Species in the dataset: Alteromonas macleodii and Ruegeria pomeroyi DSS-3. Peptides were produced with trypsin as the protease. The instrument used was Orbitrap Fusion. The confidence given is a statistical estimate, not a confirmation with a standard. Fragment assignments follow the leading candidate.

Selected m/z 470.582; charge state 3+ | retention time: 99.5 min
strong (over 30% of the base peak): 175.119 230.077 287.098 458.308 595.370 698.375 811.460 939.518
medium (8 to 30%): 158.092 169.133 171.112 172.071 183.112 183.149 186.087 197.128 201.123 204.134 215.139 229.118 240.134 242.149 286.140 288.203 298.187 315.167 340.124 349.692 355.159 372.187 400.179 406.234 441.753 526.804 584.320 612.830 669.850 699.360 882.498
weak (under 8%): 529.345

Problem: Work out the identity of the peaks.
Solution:
175.119: y1
288.203: y2
458.308: y4
595.370: y5
298.187: y5^2+
698.375: y6
349.692: y6^2+
811.460: y7
406.234: y7^2+
882.498: y8
441.753: y8^2+
939.518: y9
526.804: y10^2+
584.320: y11^2+
612.830: y12^2+
669.850: y14^2+
186.087: b3
340.124: b5-18
158.092: a3
171.112: int(LG)
172.071: int(GGG)
201.123: int(DL-28)
229.118: int(DL)
230.077: int(GGD)
242.149: int(LGA)
286.140: int(GDL)
287.098: int(GGGD)

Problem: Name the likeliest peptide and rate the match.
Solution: AGGGDLGALCHGILR (prob. 99%)

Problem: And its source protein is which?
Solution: 2-hydroxychromene-2-carboxylate isomerase (nahD, Q5LNP5, Ruegeria pomeroyi), residues 102 to 116.

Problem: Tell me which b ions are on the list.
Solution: b3.

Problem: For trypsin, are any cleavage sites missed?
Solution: It has none.

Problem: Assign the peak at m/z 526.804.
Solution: The peak at m/z 526.804 is y10^2+: the last 10 residues (LGALCHGILR), charge 2+.